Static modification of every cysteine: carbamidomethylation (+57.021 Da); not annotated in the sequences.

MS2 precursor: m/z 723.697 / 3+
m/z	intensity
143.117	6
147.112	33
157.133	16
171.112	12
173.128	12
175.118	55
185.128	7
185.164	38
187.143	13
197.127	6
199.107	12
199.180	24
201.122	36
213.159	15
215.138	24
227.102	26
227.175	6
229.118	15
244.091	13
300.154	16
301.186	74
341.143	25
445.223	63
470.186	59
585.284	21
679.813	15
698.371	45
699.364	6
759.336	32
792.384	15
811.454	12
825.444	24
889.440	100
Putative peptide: N(deam)GIGELLIPENEPGSSIM(ox)PGK
Conf.: favoured
Other possibilities: N(deam)GIGELIIPENEPGSSIM(ox)PGK (outside chance)
These differ only by I and L, which have the same mass.
Observed mass: 2168.069 Da
Peak assignments under the best match: 889.440 = y9, 301.186 = y3, 445.223 = y9^2, 470.186 = internal PENE, 698.371 = b7, 201.122 = internal SI, 147.112 = y1, 227.102 = internal PE, 341.143 = internal PEN, 199.180 = internal LL-28, 825.444 = y9-64, 585.284 = b6, 300.154 = internal IGE, 792.384 = y8, 679.813 = y13^2, 244.091 = internal EN, 171.112 = internal GI, 199.107 = internal PE-28, 811.454 = b8, 173.128 = internal SI-28, 143.117 = internal GI-28, 227.175 = internal LL

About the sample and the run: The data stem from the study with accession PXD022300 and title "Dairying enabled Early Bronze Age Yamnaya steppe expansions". The sample: organism: Homo sapiens; material: dental calculus (ancient). The digest was prepared with trypsin. The mass spectrometer was Q Exactive HF.